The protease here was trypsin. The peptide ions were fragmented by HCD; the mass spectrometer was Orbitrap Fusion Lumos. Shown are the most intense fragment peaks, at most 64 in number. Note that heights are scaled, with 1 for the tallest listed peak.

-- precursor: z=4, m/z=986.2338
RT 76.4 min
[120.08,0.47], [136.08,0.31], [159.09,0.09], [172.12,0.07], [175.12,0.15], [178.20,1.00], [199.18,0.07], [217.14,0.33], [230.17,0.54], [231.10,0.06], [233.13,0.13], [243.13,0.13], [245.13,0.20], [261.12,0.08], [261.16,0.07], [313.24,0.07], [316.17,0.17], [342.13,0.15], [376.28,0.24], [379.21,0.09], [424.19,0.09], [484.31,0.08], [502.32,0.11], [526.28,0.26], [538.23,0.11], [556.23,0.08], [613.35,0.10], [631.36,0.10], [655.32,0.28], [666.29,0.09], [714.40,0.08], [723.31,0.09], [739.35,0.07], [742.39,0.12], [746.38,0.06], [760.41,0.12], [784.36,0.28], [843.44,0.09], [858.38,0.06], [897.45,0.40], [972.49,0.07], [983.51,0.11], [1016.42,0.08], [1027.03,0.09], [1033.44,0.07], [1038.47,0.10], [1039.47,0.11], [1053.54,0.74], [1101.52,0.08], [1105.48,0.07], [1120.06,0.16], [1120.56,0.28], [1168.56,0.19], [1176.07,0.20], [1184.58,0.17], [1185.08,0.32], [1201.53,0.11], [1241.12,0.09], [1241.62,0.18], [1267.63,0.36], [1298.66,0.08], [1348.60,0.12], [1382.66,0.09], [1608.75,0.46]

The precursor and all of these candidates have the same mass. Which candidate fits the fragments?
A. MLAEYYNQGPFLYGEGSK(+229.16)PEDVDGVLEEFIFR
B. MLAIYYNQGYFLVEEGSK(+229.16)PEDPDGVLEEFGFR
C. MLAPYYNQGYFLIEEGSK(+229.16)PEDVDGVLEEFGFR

Option C, MLAPYYNQGYFLIEEGSK(+229.16)PEDVDGVLEEFGFR. Matched ions (b and y): 3 for A, 11 for B and 22 for C.

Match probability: 0.99
Peak identities:
y9+	1053.54
cleaved tag	230.17
Imm-F	120.08
y14+	1608.75
y7+	897.45
y11+	1267.63
a2+	217.14
y19++ iso1	1185.08
Imm-Y	136.08
y18++ iso1	1120.56
y6+	784.36
y5+	655.32
y4+	526.28
y19-NH3++	1176.07
b2+	245.13
y10+	1168.56
y20++ iso1	1241.62
y19++	1184.58
b3+	316.17
y18++	1120.06
y1+	175.12
PED internal	342.13
IE internal	243.13
PY-CO internal	233.13
b11+	1348.60
b10+	1201.53
GSK(+229.16) internal	502.32
PYYN internal	538.23
y15++	983.51
b9+ iso1	1039.47
b9+	1038.47
EGSK(+229.16) internal	631.36
y12+	1382.66
PYYNQG internal	723.31
PYY internal	424.19
y3+	379.21
PYYNQ internal	666.29
y20++	1241.12
y16++	1027.03
PEDVD internal	556.23
GSK(+229.16)-H2O internal	484.31
PY internal	261.12
FL internal	261.16
b6+	739.35